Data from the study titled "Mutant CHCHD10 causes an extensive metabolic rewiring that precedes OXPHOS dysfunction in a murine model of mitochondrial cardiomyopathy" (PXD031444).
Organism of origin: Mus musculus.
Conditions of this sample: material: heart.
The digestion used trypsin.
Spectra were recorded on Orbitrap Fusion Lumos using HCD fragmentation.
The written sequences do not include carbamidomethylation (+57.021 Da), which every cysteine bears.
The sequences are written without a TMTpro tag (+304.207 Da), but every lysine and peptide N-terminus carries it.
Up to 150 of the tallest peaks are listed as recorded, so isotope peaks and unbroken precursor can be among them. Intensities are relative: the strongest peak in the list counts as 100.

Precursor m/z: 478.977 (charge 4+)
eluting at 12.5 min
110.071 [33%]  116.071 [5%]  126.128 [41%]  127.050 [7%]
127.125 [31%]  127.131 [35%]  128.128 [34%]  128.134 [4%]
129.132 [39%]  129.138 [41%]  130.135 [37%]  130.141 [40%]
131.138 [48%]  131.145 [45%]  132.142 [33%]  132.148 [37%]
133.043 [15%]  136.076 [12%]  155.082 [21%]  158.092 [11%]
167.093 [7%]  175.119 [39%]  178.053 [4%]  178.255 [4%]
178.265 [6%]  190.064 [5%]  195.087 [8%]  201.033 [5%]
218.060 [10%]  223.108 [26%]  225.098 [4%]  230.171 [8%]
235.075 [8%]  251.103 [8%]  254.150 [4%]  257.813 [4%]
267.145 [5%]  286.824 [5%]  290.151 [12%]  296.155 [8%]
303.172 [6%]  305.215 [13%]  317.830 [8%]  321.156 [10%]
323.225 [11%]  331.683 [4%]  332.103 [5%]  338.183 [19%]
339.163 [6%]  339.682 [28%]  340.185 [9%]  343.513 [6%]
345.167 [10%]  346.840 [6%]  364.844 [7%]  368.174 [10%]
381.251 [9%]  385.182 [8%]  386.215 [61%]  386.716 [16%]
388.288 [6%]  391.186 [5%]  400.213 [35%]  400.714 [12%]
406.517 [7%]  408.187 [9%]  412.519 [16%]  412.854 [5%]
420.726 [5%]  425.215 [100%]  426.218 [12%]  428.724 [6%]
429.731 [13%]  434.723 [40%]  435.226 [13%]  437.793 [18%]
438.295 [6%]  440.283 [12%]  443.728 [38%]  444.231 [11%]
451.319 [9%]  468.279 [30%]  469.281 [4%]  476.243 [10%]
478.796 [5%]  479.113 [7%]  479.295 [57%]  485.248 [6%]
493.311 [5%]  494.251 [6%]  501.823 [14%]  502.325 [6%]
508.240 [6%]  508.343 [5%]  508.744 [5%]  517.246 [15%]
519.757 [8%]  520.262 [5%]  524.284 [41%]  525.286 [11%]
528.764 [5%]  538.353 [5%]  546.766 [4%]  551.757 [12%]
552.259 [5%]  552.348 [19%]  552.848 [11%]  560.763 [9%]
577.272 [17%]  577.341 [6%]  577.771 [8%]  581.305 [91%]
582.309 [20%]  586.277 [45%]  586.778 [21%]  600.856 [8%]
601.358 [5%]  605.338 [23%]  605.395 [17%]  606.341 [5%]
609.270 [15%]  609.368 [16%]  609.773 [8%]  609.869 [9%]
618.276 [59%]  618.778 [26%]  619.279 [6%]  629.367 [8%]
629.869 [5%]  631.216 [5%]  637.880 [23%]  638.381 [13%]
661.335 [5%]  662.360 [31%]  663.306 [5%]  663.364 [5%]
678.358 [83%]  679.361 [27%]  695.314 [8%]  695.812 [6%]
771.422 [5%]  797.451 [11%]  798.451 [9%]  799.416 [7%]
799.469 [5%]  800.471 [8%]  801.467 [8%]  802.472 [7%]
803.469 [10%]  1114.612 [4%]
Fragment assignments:
| m/z | ion |
|---|---|
| 425.22 | y(3) |
| 581.31 | y(5) |
| 678.36 | y(6) |
| 618.28 | b(8)^2 |
| 131.14 | reporter ion |
| 131.15 | reporter ion |
| 129.14 | reporter ion |
| 126.13 | reporter ion |
| 524.28 | y(4) |
| 130.14 | reporter ion |
| 434.72 | b(5)-18^2 |
| 129.13 | reporter ion |
| 175.12 | y(1) |
| 443.73 | b(5)^2 |
| 132.15 | reporter ion |
| 130.14 | reporter ion |
| 400.21 | b(4)^2 |
| 127.13 | reporter ion |
| 128.13 | reporter ion |
| 132.14 | reporter ion |
| 110.07 | imm H |
| 662.36 | b(3) |
| 127.13 | reporter ion |
| 468.28 | b(1) |
| 339.68 | y(6)^2 |
| 679.36 | y(6) M+1 |
| 618.78 | b(8)^2 M+1 |
| 223.11 | internal SY-28 |
| 605.34 | b(2) |
| 155.08 | internal PG |
| 582.31 | y(5) M+1 |
| 338.18 | y(2) |
| 412.52 | b(8)^3 |
| 517.25 | b(6)^2 |
| 609.27 | b(8)-18^2 |
| 435.23 | b(5)-18^2 M+1 |
| 305.22 | whole tag |
| 136.08 | imm Y |
| 400.71 | b(4)^2 M+1 |
| 551.76 | b(7)-18^2 |
| 426.22 | y(3) M+1 |
| 440.28 | a(1) |
| 525.29 | y(4) M+1 |
| 158.09 | y(1)-17 |
| 444.23 | b(5)^2 M+1 |
| 321.16 | y(2)-17 |
| 345.17 | b(6)^3 |
| 408.19 | y(3)-17 |
| 560.76 | b(7)^2 |
| 340.19 | y(6)^2 M+1 |
| 695.31 | b(10)^2 |
| 235.08 | internal SM(+15.99) |
| 251.10 | internal SY |
| 296.16 | b(5)^3 |
| 609.77 | b(8)-18^2 M+1 |
| 195.09 | internal HG |
| 167.09 | internal HG-28 |
| 799.42 | b(4) |
| 303.17 | b(2)^2 |
| 577.34 | a(2) |
| 695.81 | b(10)^2 M+1 |
| 508.24 | b(6)-18^2 |
| 619.28 | b(8)^2 M+2 |
| 661.34 | y(6)-17 |
| 267.15 | b(4)^3 |
| 663.36 | b(3) M+1 |
| 552.26 | b(7)-18^2 M+1 |
| 771.42 | a(4) |
| 508.74 | b(6)-18^2 M+1 |
| 606.34 | b(2) M+1 |
| 412.85 | b(8)^3 M+1 |
| 469.28 | b(1) M+1 |
| 225.10 | internal HS |
| 331.68 | b(3)^2 |
| 254.15 | internal PGV |
| 128.13 | reporter ion |
Ranked matches:
1) YHGHSM(+15.99)SDPGVSYR [probable, 90%]
PTMs: oxidation on M6; Chemical formula: C76[13C]7H122N22[15N]2O26S; Calculated mass: 1911.8858 Da; Matched intensity: 68%; Cleavages seen: 13 of 13; Protein match: Pyruvate dehydrogenase E1 component subunit alpha, somatic form, mitochondrial (Pdha1, P35486); Stretches of unproven order: none